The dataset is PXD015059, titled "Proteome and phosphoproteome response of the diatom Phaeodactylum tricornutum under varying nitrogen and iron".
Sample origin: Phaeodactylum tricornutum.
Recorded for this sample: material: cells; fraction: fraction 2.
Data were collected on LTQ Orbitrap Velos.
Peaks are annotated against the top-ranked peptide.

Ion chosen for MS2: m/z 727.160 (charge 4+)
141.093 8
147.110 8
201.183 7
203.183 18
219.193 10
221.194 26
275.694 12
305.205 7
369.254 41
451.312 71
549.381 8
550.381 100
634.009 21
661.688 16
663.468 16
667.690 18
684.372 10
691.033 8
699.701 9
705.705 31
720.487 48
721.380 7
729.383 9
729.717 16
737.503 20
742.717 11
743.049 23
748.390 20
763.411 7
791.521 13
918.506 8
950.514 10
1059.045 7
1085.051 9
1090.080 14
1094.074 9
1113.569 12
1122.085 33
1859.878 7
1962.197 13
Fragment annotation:
m/z 451.312: y1 +K[+304.2054]
m/z 550.381: y2 +V
m/z 275.694: y2++
m/z 663.468: y3 +I
m/z 720.487: y4 +G
m/z 791.521: y5 +A
m/z 1085.051: y17++
m/z 737.503: b1 +[+304.2054]-K[+304.2054]
m/z 369.254: b1++
m/z 763.411: b8++
m/z 950.514: b11++ +LFN
m/z 634.009: b11+++
m/z 667.690: b12+++ +T
m/z 705.705: b13+++ +N
m/z 729.383: b14+++ +A
m/z 1122.085: b15++ +G
m/z 748.390: b15+++
m/z 1113.569: b15-NH3++
m/z 305.205: intact tag
m/z 729.717: b14+++ 13C
Sequence: [+304.2054]-K[+304.2054]PGM[+15.9949]TRDDLFNTNAGIVK[+304.2054]
Chance of being right: 0.85
Next best: [+304.2054]-K[+304.2054]P[+15.9949]GMTRDDLFNTNAGIVK[+304.2054] (0.10)
The site of the modification is ambiguous.
Formula: C106[13C]21H213N34[15N]3O37S
Calculated mass: 2904.6259 Da
Explained intensity: 69%
Neutral mass: 2904.611 Da
Order not fixed by the main ion series: P2-D8, L9-N11